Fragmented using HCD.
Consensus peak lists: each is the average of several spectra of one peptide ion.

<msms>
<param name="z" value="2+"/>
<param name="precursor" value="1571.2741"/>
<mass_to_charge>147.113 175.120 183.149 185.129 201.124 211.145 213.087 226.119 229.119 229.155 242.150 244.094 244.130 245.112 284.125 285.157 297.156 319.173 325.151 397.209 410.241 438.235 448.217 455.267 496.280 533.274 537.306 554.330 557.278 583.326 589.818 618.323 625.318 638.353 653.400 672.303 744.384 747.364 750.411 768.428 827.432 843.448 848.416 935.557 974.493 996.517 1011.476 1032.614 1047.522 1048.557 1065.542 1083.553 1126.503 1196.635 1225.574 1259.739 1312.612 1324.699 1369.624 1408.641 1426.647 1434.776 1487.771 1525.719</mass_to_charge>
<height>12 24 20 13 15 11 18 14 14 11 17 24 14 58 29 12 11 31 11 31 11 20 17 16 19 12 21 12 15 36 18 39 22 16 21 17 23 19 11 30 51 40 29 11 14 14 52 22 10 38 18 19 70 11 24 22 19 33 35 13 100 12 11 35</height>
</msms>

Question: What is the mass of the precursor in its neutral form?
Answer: Take the m/z, subtract 1.00728, multiply what remains by 2, and you get 3140.534 Da.

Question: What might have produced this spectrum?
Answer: QGVGLVVDPM(+15.99)SLQYLVGGSVDYTEGLEGSR (confident)

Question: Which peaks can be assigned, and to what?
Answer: 175.12 y1+, 201.12 internal SL, 213.09 internal DP, 226.12 internal GSV-H2O, 242.15 internal LQ, 244.13 internal GSV, 285.16 b3+, 319.17 y3+, 325.15 b4-NH3+, 438.24 b5-NH3+, 448.22 y4+, 455.27 b5+, 537.31 b6-NH3+, 554.33 b6+, 618.32 y6+, 653.40 b7+, 747.36 y7+, 750.41 b8-H2O+, 768.43 b8+, 848.42 y8+, 1011.48 y9+, 1126.50 y10+, 1225.57 y11+, 1312.61 y12+, 1369.62 y13+, 1408.64 y14-H2O+, 1426.65 y14+, 1525.72 y15+

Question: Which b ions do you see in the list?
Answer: b3, b5, b6, b7 and b8.

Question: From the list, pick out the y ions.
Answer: y1, y3, y4, y6, y7, y8, y9, y10, y11, y12, y13, y14 and y15.